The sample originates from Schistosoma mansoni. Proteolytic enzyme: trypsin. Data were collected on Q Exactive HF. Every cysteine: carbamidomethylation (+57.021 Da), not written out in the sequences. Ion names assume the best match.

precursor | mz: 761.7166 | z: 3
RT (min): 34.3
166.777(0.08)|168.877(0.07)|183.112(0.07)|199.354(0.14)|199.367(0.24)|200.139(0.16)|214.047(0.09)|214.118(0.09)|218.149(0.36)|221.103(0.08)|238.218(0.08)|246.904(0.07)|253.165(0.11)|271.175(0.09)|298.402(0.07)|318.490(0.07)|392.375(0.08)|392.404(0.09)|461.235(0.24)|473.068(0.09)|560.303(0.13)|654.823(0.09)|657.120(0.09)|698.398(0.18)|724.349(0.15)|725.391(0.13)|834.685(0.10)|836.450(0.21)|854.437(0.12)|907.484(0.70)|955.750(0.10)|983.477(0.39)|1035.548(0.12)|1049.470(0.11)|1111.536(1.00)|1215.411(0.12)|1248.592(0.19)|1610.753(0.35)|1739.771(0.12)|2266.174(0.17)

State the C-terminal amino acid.
Lysine (K)

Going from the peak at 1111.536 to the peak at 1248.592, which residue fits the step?
A difference of 137.056 is observed; it matches histidine (H), residue mass 137.059.

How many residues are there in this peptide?
A total of 19 residues.

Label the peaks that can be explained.
200.139 (y(2)-H2O) | 214.118 (int(VN)) | 218.149 (y(2)) | 253.165 (b(2)-NH3) | 461.235 (y(4)) | 560.303 (y(5)) | 724.349 (b(12)++) | 725.391 (b(6)) | 836.450 (y(7)) | 854.437 (b(7)) | 907.484 (y(8)) | 983.477 (b(8)) | 1035.548 (y(9)) | 1111.536 (b(9)) | 1248.592 (b(10)) | 1610.753 (b(13))

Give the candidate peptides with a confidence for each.
IREPTQEEQHQAYIVNEAK
Probability: 99%

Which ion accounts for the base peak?
The peak at m/z 1111.536 is the ion b(9), which here means the first 9 residues (IREPTQEEQ), charge 1+.

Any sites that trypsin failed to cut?
Missed sites: 1, after R2.

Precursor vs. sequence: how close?
Theory gives m/z 761.7170; the error is then -0.5 ppm.

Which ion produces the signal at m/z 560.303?
Ion y(5) is the peak at m/z 560.303: the last 5 residues (VNEAK), charge 1+.